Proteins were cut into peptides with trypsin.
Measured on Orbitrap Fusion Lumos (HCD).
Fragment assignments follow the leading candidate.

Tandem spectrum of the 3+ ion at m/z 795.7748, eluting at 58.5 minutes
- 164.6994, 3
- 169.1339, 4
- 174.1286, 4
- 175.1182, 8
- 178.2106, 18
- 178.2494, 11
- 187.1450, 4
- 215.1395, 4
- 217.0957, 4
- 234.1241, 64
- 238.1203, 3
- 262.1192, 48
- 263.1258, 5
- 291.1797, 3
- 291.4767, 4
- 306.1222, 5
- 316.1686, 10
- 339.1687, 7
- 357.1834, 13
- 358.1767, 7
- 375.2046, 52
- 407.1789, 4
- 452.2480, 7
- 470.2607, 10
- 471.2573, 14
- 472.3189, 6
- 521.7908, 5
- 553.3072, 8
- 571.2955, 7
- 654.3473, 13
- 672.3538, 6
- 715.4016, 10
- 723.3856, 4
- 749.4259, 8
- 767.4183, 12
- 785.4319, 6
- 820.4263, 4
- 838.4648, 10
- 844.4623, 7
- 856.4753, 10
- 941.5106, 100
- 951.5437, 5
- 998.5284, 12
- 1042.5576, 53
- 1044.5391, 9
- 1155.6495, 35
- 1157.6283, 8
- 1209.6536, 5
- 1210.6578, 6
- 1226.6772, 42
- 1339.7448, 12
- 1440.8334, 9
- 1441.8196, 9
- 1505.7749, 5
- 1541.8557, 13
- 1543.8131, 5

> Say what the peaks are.
175.1182	y1
472.3189	y4
715.4016	y6
941.5106	y8
471.2573	y8²⁺
1042.5576	y9
1155.6495	y10
1226.6772	y11
1339.7448	y12
1440.8334	y13
262.1192	b2
375.2046	b3
844.4623	b8
1541.8557	b15
1209.6536	y11-NH3
358.1767	b3-NH3
234.1241	a2
187.1450	internal TL-CO
215.1395	internal TL
470.2607	internal PSATL
1210.6578	y11-NH3 isotope

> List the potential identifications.
NFIPSATLTTLAITPENEALLR (prob. 99%)

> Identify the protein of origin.
Uncharacterized protein (I4F81_000975, A0ACC3BKC3, Pyropia yezoensis), residues 88 to 109.